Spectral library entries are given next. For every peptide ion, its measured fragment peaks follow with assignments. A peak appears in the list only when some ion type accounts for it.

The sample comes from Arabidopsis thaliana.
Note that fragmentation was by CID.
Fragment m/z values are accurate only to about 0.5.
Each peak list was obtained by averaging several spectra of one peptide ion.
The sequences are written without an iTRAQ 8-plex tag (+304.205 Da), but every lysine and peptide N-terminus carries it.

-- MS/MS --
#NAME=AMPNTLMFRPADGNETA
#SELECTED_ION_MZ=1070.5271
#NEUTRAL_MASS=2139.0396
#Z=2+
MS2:
376.3/11 = b1
479.4/3 = a2
507.2/14 = b2
718.4/2 = b4
774.4/3 = y8
775.4/1 = y8+i
825.7/100 = b12²⁺
930.5/3 = y9
931.6/2 = y9+i
932.6/4 = b6
975.8/13 = b15²⁺
1026.0/3 = b16²⁺
1208.6/4 = y11
1209.7/3 = y11+i
1210.7/3 = b8
1211.6/1 = b8+i
1366.8/4 = b9
1367.8/3 = b9+i
1616.9/3 = y15-NH3
1633.9/28 = y15
1634.9/18 = y15+i
1649.9/3 = b12
1650.9/1 = b12+i
1764.8/11 = y16
1765.8/7 = y16+i
Match confidence: 99%